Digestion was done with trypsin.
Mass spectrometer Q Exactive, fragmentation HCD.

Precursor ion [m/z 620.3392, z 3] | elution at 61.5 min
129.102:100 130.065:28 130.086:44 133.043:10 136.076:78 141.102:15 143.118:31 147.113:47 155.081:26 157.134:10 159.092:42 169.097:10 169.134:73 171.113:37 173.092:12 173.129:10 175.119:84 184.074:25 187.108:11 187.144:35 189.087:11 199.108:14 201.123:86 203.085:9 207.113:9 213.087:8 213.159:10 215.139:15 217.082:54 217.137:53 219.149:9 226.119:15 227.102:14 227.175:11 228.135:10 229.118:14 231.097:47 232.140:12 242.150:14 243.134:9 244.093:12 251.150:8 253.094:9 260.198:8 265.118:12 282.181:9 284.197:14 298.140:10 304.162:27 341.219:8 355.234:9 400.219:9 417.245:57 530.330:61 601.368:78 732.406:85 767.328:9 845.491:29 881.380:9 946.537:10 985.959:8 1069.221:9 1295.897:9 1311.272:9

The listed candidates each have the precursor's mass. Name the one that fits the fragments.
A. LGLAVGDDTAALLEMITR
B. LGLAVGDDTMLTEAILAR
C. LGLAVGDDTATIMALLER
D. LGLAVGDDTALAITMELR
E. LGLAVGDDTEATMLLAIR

C, peptide LGLAVGDDTATIMALLER.

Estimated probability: 99%
Labelled peaks: y1 175.119 | y2 304.162 | y3 417.245 | y4 530.330 | y5 601.368 | y6 732.406 | y7 845.491 | y8 946.537 | b2 171.113 | b3 284.197 | b4 355.234 | y3-17 400.219 | a2 143.118 | int AVG 228.135 | int GLA 242.150 | int GLAV 341.219